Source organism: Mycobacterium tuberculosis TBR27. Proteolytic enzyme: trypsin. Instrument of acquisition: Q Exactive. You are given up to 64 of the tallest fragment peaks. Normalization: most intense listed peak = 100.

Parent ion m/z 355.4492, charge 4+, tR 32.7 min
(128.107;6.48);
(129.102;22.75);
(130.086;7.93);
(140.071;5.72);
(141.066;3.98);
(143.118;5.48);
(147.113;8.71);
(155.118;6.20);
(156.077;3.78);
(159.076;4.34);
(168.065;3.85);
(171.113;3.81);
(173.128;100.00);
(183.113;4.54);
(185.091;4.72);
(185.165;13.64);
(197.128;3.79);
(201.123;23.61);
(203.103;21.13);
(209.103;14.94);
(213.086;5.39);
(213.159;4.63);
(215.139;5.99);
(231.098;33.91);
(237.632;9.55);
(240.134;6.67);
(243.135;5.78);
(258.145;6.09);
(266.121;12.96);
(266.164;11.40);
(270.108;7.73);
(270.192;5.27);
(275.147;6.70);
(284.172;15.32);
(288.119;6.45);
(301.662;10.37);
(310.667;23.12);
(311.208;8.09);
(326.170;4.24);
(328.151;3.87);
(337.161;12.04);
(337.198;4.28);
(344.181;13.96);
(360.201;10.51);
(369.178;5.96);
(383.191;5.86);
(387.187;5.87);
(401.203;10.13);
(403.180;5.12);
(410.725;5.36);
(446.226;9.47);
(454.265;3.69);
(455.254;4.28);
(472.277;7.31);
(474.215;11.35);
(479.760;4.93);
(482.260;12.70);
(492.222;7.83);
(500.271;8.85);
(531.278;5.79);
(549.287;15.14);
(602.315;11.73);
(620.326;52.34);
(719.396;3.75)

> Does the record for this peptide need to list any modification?
None to report.

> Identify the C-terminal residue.
Lysine (K)

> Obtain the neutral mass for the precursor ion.
1417.768 Da [(m/z − 1.00728) × 4].

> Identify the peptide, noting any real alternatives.
TELVGVTVAGHAHK
Confidence: confident

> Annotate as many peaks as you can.
y1-H2O+ = 129.102, y1-NH3+ = 130.086, y1+ = 147.113, a2+ = 203.103, b2-H2O+ = 213.086, b2+ = 231.098, int GVT-H2O = 240.134, int GVT = 258.145, int AGH = 266.121, y2-H2O+ = 266.164, y5++ = 275.147, y2+ = 284.172, y6++ = 310.667, int AGHA = 337.161, y3-H2O+ = 337.198, b3+ = 344.181, y7++ = 360.201, int GHAH = 403.180, y8++ = 410.725, a5+ = 472.277, y10-H2O++ = 479.760, b5-H2O+ = 482.260, b5+ = 500.271, y5+ = 549.287, y6+ = 620.326, y7+ = 719.396

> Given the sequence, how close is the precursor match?
Referenced to the computed m/z of 355.4492, the error is 0.0 ppm.

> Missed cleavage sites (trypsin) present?
No missed cleavages.

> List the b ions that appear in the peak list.
b2, b3 and b5.

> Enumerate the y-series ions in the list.
y1, y2, y5, y6, y7 and y8.